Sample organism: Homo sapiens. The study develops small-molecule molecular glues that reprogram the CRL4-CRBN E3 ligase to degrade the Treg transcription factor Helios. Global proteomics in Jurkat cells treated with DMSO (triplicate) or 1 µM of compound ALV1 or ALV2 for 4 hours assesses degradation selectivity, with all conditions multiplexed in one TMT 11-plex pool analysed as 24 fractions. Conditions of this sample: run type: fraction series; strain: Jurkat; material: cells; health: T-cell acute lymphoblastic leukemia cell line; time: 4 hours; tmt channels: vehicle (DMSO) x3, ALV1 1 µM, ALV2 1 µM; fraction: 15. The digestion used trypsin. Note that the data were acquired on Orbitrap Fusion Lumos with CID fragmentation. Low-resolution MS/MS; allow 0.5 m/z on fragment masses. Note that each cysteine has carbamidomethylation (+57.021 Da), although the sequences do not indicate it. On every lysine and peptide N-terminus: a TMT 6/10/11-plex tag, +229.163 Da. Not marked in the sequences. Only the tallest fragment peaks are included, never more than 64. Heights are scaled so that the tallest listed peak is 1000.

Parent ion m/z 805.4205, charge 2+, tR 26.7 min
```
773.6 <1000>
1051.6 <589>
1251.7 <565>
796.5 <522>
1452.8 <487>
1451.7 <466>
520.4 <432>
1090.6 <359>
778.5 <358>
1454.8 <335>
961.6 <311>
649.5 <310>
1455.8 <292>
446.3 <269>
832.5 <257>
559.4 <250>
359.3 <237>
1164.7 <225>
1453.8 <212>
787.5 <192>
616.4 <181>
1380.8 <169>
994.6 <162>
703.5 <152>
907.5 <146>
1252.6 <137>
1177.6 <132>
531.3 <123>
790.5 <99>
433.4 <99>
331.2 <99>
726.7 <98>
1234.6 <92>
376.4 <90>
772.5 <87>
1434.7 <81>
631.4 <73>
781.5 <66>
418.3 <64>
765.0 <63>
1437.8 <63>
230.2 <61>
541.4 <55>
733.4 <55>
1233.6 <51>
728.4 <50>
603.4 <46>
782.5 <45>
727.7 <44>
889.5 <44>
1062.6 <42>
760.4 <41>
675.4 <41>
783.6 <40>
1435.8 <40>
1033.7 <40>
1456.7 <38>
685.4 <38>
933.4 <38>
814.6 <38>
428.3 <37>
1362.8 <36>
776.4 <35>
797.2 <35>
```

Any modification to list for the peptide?
No, there is none to report.

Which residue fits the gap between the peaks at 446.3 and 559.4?
The match is leucine or isoleucine (L/I): gap 113.1, residue mass 113.1.

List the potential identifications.
ESLGSEEESGK (very strong, 99%)

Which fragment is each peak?
331.2 a1; 359.3 b1; 376.4 y1; 418.3 a2; 428.3 b2-H2O; 433.4 y2; 446.3 b2; 520.4 y3; 531.3 a3; 541.4 b3-H2O; 559.4 b3; 616.4 b4; 631.4 y4-H2O; 649.5 y4; 675.4 a5; 685.4 b5-H2O; 703.5 b5; 760.4 y5-H2O; 778.5 y5; 796.5 prec-H2O²⁺; 814.6 b6-H2O; 832.5 b6; 889.5 y6-H2O; 907.5 y6; 933.4 a7; 961.6 b7; 994.6 y7; 1033.7 y8-H2O; 1051.6 y8; 1062.6 a8; 1090.6 b8; 1164.7 y9; 1177.6 b9; 1233.6 y10-H2O; 1234.6 b10; 1251.7 y10; 1252.6 y10 M+1